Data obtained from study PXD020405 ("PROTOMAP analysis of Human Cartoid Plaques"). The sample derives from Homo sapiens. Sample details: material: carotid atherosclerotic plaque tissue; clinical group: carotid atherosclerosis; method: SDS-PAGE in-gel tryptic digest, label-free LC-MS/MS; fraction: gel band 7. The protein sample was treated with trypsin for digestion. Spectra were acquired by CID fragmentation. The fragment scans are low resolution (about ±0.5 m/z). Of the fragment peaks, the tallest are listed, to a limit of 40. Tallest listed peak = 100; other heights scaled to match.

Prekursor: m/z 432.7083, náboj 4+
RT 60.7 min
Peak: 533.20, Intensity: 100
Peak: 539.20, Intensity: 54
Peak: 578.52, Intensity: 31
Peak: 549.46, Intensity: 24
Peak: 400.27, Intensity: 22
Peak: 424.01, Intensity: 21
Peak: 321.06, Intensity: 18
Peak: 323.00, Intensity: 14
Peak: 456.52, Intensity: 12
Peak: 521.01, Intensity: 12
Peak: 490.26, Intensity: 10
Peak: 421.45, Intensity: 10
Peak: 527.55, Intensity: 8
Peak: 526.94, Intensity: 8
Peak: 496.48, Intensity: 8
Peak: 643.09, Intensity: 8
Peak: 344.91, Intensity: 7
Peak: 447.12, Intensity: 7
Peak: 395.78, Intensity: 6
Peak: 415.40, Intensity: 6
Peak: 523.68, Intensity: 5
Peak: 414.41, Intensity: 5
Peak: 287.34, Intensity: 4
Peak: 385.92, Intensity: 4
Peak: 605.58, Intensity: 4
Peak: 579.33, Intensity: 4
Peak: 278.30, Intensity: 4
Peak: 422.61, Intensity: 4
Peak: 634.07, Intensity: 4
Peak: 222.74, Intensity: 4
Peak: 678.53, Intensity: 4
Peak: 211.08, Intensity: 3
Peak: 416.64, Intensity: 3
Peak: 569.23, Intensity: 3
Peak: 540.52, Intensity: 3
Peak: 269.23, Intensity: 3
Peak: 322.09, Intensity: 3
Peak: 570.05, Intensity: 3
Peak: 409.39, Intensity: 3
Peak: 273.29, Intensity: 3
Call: LKSDEDEERVHEEL
Match probability: 99%
Mods: none
Molecular formula: C71H114N20O30
Mass error: +1.8 ppm
Intensity explained: 55%
Cleavages seen: 6 of 13
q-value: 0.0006
Species: Homo sapiens
Order not shown by the fragments: S3-E5, E8-E13
Assigned peaks:
mz,ion
400.27,b7-18^2+
409.39,b7^2+
456.52,y7^2+
490.26,b12^3+ or y12-18^3+
496.48,y12^3+
521.01,y8^2+
533.20,b13^3+
539.20,y13^3+
578.52,y9^2+